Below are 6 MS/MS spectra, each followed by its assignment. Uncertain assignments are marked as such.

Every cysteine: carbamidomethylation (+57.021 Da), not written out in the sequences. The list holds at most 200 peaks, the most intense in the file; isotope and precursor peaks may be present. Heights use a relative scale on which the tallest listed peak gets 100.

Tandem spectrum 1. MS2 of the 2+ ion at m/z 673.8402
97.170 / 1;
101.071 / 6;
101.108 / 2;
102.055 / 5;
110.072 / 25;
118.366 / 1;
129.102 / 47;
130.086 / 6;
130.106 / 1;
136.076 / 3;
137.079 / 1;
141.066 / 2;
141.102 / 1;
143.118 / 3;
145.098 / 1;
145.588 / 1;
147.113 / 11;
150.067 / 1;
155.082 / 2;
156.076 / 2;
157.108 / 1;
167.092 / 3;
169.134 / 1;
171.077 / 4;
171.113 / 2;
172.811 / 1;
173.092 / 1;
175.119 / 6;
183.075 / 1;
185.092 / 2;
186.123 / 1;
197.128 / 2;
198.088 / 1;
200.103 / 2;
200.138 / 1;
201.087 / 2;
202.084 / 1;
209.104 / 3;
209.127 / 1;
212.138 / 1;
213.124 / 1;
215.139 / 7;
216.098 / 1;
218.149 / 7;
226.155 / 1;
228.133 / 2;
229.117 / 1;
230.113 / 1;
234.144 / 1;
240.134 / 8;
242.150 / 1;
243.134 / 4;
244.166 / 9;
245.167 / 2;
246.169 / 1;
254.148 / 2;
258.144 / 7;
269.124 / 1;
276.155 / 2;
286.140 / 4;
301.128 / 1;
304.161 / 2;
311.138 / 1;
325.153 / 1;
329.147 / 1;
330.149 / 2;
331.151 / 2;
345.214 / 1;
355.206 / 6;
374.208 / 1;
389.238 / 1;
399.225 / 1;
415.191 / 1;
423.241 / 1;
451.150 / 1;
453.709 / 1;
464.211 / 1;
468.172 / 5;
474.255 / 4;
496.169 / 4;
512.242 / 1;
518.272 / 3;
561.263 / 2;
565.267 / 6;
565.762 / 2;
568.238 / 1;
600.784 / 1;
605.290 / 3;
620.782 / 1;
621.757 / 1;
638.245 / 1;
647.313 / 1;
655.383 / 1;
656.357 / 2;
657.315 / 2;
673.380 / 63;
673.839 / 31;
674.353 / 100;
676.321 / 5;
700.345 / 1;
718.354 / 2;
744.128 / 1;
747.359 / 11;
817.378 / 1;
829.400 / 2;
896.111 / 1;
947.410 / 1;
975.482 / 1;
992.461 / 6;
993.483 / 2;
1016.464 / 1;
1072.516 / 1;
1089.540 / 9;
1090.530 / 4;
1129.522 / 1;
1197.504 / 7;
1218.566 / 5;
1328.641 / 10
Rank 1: KEGGGSLAEYHAK (99%)
What each peak is: [(147.113, "y1"), (218.149, "y2"), (355.206, "y3"), (518.272, "y4"), (647.313, "y5"), (718.354, "y6"), (975.482, "y9"), (1089.540, "y11"), (1218.566, "y12"), (258.144, "b2"), (829.400, "b9"), (992.461, "b10"), (1129.522, "b11"), (565.267, "b11++"), (600.784, "b12++"), (129.102, "y1-H2O"), (130.086, "y1-NH3"), (200.138, "y2-H2O"), (700.345, "y6-H2O"), (1072.516, "y11-NH3"), (240.134, "b2-H2O"), (101.108, "a1"), (673.839, "precursor++"), (102.055, "immonium E"), (110.072, "immonium H"), (136.076, "immonium Y"), (130.106, "y1-H2O iso1"), (137.079, "immonium Y iso1")]

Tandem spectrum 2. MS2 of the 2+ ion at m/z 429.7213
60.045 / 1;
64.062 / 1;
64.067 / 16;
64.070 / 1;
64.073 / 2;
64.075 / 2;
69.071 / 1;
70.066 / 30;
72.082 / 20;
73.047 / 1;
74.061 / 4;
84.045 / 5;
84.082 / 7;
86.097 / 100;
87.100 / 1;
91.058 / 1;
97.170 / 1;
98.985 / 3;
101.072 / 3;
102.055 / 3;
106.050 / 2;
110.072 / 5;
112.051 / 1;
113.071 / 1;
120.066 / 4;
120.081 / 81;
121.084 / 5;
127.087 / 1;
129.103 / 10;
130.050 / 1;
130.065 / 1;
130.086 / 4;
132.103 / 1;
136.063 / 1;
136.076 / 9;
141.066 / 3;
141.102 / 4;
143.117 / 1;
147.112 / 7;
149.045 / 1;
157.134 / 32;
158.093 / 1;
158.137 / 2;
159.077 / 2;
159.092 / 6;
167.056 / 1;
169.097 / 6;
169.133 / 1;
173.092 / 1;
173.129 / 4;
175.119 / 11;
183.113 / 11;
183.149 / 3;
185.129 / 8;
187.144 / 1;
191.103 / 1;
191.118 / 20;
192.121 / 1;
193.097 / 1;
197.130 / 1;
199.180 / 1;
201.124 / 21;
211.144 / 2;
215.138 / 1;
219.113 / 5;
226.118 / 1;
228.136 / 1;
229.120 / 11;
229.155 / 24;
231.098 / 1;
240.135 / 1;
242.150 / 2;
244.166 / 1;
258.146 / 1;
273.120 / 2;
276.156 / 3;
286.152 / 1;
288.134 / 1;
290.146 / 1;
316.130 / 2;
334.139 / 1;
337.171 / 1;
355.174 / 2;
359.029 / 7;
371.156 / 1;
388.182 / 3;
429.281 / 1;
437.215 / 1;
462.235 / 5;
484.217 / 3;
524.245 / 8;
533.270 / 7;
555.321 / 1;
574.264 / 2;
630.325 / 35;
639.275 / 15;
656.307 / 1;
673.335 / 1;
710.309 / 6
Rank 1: LDPAWEK (75%)
What each peak is: [(147.112, "y1"), (276.156, "y2"), (462.235, "y3"), (533.270, "y4"), (630.325, "y5"), (229.120, "b2"), (129.103, "y1-H2O"), (130.086, "y1-NH3"), (258.146, "y2-H2O"), (201.124, "a2"), (355.174, "internal-PAW"), (484.217, "internal-PAWE"), (70.066, "immonium P"), (84.045, "immonium E-H2O"), (84.082, "immonium K-NH3"), (86.097, "immonium L/I"), (102.055, "immonium E"), (159.092, "immonium W"), (87.100, "immonium L/I iso1")]

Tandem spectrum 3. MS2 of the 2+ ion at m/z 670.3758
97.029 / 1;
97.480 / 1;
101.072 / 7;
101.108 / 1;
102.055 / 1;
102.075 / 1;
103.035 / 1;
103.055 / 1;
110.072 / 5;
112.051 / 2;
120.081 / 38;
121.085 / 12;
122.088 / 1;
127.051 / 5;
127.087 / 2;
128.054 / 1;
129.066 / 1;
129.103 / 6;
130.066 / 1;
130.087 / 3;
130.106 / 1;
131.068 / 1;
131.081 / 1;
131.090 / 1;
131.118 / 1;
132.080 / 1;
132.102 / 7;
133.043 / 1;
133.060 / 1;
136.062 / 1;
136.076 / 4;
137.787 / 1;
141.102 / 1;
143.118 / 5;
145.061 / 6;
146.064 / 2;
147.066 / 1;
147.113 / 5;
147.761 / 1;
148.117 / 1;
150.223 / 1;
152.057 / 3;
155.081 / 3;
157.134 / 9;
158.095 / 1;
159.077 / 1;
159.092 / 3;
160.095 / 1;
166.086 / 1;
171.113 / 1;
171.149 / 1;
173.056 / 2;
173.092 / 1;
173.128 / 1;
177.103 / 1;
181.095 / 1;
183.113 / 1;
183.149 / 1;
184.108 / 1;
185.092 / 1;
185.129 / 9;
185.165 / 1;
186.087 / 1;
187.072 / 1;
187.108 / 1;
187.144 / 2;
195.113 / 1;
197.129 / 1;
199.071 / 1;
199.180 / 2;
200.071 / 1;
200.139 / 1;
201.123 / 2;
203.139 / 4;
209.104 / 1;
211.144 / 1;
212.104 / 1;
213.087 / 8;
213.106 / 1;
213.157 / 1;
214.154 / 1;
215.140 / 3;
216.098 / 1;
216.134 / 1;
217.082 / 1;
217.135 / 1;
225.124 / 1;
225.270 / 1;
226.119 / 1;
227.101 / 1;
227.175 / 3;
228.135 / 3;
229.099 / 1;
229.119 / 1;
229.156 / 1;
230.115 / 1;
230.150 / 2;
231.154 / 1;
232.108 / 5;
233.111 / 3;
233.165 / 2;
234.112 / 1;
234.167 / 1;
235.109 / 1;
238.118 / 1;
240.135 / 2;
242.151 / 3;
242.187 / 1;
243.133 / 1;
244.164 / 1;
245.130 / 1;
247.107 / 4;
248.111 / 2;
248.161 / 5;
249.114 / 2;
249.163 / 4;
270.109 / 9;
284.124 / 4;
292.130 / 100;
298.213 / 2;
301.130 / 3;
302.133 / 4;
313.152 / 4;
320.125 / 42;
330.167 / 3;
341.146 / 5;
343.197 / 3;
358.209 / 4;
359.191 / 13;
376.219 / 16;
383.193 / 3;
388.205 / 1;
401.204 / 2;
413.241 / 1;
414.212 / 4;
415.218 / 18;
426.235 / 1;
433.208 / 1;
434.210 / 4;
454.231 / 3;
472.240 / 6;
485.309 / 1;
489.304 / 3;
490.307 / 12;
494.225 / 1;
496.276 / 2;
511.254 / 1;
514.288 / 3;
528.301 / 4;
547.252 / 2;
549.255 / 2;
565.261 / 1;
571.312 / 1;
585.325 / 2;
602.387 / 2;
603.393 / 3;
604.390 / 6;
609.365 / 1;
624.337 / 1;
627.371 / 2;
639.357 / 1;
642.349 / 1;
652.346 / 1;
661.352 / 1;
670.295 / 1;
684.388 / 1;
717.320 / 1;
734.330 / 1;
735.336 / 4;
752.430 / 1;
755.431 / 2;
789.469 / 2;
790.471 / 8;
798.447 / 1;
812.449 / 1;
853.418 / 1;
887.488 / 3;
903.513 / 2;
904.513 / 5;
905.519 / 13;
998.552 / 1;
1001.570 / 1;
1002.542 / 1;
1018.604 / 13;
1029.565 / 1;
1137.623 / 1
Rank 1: ALLDTLQLGPDAL (90%)
What each peak is: [(132.102, "y1"), (203.139, "y2"), (415.218, "y4"), (472.240, "y5"), (585.325, "y6"), (185.129, "b2"), (298.213, "b3"), (413.241, "b4"), (514.288, "b5"), (627.371, "b6"), (755.431, "b7"), (1137.623, "b11"), (454.231, "y5-H2O"), (496.276, "b5-H2O"), (609.365, "b6-H2O"), (157.134, "a2"), (101.072, "immonium Q"), (102.075, "immonium Q iso1")]

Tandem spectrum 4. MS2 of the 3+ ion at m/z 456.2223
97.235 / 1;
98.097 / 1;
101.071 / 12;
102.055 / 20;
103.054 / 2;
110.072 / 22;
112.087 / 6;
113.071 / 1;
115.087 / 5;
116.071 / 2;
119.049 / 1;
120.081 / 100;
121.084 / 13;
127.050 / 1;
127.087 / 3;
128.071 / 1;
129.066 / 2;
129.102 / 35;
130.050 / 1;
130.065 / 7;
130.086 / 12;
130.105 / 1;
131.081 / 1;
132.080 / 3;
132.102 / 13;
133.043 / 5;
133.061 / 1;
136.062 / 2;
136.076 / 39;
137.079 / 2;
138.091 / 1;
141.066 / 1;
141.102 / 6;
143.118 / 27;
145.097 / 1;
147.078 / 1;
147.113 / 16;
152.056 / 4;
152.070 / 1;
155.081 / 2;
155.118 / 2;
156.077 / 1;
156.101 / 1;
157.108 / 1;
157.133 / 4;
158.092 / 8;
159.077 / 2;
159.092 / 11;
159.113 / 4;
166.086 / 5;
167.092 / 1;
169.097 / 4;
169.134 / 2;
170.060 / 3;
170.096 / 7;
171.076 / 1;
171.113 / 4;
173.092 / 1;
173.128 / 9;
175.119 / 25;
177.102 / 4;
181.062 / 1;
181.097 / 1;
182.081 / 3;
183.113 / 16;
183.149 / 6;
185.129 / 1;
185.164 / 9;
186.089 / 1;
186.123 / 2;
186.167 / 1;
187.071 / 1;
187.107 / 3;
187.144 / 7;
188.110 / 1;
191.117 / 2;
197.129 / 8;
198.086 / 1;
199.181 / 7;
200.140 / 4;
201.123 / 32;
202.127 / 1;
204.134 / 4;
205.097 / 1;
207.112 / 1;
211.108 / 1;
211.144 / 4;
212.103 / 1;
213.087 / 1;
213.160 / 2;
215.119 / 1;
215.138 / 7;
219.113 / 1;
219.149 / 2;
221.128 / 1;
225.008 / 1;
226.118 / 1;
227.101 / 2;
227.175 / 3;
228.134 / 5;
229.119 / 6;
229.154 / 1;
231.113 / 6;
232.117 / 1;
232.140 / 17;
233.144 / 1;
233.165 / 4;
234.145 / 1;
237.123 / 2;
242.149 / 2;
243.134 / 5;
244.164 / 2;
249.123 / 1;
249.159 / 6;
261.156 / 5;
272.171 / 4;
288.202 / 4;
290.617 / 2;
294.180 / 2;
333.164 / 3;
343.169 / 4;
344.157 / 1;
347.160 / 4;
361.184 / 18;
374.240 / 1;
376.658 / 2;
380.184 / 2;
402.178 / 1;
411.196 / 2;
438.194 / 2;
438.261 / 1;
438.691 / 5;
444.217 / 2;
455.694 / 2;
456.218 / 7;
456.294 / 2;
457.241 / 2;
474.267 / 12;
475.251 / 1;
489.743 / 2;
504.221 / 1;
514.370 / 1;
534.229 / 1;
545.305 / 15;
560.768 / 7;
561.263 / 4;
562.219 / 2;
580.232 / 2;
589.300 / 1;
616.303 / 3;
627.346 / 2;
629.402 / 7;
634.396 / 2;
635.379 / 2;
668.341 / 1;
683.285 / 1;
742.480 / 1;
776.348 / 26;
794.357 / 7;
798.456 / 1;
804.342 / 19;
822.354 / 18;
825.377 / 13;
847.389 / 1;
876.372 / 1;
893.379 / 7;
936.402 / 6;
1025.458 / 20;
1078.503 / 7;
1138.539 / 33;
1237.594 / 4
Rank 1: EVLAELEALEGR and a calcium ion in place of two protons (+37.947 Da), position not fixed by the fragments (90%)
What each peak is: [(175.119, "y1"), (232.140, "y2"), (361.184, "y3"), (181.097, "y3++"), (474.267, "y4"), (545.305, "y5"), (1025.458, "y9"), (1138.539, "y10"), (380.184, "y10+++"), (229.119, "b2"), (580.232, "b5"), (822.354, "b7"), (157.108, "y1-H2O"), (158.092, "y1-NH3"), (343.169, "y3-H2O"), (344.157, "y3-NH3"), (936.402, "y8-H2O"), (504.221, "y9-H2O++"), (560.768, "y10-H2O++"), (561.263, "y10-NH3++"), (211.108, "b2-H2O"), (562.219, "b5-H2O"), (804.342, "b7-H2O"), (102.055, "a1"), (201.123, "a2"), (794.357, "a7"), (112.087, "immonium R-NH3"), (202.127, "a2 iso1"), (233.144, "y2 iso1")]

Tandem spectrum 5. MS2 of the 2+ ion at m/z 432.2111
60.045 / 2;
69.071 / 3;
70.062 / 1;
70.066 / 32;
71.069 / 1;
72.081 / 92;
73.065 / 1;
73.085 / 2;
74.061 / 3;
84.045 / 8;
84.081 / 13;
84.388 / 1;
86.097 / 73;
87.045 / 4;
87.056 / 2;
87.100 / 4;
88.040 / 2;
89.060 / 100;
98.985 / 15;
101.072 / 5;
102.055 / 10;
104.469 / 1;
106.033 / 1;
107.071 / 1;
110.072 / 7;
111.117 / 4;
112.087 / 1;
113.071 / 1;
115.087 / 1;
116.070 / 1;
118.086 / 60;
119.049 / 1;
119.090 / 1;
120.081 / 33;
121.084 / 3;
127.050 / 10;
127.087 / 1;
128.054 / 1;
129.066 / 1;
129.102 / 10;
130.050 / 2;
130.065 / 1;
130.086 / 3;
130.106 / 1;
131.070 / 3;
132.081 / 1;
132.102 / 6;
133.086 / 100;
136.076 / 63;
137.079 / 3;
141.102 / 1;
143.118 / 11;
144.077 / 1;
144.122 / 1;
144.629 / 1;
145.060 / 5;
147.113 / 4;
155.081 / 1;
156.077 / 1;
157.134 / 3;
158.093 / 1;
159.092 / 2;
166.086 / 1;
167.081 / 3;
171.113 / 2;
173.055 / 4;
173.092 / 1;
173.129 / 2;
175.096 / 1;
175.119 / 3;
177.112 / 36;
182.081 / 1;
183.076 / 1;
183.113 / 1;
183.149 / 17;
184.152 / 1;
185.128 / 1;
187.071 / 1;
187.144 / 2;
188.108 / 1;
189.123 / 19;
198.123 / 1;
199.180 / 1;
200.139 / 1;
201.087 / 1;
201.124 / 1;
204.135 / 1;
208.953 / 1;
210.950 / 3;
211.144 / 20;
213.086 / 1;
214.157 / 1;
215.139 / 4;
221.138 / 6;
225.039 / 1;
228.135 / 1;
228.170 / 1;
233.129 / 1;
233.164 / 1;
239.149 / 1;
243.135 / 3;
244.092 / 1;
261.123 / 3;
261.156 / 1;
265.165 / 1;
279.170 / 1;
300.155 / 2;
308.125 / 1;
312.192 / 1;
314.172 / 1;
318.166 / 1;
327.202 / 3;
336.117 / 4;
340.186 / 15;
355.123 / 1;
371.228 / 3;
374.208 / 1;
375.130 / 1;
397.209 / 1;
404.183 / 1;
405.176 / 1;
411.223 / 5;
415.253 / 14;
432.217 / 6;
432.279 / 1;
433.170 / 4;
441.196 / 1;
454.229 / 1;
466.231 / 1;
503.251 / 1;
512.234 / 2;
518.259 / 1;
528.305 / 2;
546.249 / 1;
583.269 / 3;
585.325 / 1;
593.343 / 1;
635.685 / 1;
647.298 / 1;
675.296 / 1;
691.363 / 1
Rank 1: no confident match

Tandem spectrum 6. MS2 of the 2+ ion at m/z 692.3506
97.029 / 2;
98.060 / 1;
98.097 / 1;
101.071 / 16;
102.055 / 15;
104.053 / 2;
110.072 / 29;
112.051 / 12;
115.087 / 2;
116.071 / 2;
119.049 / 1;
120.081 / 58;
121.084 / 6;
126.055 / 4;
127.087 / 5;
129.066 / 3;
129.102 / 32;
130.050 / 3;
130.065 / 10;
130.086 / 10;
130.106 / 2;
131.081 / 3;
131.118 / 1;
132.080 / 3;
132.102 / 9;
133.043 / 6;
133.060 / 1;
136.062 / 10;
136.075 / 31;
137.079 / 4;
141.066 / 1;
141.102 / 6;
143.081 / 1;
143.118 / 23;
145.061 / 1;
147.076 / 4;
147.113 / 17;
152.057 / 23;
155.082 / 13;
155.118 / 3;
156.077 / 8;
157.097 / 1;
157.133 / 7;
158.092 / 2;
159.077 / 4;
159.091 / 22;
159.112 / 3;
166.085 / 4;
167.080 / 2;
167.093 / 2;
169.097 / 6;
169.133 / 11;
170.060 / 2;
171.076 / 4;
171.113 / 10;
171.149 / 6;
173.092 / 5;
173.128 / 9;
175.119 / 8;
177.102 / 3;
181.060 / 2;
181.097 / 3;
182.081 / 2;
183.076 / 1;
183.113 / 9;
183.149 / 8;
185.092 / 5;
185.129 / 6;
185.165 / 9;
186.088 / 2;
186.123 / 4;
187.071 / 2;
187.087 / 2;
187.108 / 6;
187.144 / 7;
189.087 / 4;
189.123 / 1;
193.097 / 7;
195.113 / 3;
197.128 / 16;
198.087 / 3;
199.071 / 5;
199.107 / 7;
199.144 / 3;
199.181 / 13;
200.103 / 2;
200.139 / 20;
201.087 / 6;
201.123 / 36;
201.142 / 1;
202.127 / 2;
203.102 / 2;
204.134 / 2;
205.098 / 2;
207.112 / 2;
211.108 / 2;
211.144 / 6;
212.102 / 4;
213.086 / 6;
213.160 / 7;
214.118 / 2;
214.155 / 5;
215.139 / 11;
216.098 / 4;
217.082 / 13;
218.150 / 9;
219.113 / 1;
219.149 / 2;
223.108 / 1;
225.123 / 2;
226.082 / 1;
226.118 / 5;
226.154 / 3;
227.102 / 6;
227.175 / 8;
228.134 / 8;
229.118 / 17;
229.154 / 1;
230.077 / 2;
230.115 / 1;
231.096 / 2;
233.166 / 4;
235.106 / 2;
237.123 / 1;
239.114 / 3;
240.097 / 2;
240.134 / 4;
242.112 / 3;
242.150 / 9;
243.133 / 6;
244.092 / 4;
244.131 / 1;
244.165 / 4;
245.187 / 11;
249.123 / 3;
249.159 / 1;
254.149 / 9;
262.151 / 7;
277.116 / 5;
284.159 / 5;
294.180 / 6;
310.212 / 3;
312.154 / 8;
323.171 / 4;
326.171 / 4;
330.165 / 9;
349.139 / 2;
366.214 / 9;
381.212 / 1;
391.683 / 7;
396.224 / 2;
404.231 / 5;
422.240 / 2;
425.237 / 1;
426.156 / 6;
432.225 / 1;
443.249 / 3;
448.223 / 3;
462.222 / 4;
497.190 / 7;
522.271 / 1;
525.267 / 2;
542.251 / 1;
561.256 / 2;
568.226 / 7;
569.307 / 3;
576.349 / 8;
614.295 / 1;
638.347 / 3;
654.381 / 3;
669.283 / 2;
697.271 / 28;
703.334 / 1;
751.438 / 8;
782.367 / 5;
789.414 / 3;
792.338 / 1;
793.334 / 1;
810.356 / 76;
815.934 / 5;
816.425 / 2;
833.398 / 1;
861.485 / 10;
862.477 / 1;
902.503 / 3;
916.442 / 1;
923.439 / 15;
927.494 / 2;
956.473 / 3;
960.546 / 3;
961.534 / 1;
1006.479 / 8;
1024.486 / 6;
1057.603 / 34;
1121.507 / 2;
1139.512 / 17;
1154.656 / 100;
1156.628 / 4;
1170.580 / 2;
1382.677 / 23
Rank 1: CQHAAEIITDLL (99%)
What each peak is: [(132.102, "y1"), (245.187, "y2"), (426.156, "b3"), (497.190, "b4"), (568.226, "b5"), (697.271, "b6"), (349.139, "b6++"), (810.356, "b7"), (923.439, "b8"), (462.222, "b8++"), (1024.486, "b9"), (1139.512, "b10"), (227.175, "y2-H2O"), (443.249, "y4-H2O"), (792.338, "b7-H2O"), (793.334, "b7-NH3"), (1006.479, "b9-H2O"), (1121.507, "b10-H2O"), (561.256, "b10-H2O++"), (133.043, "a1"), (101.071, "immonium Q"), (102.055, "immonium E"), (110.072, "immonium H")]

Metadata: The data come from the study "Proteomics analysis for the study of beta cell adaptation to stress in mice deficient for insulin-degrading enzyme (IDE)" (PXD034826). organism=Mus musculus. The study asks how deficiency of insulin-degrading enzyme (IDE) affects protein homeostasis and the unfolded protein response in pancreatic beta cells. Islets from three IDE knockout and three wild-type non-obese diabetic (NOD) mice were compared by label-free proteomics, each sample injected three times. Protease for the digest: trypsin. MS used: timsTOF. Processing: isotope clusters collapsed and converted to charge 1; other peaks left as measured.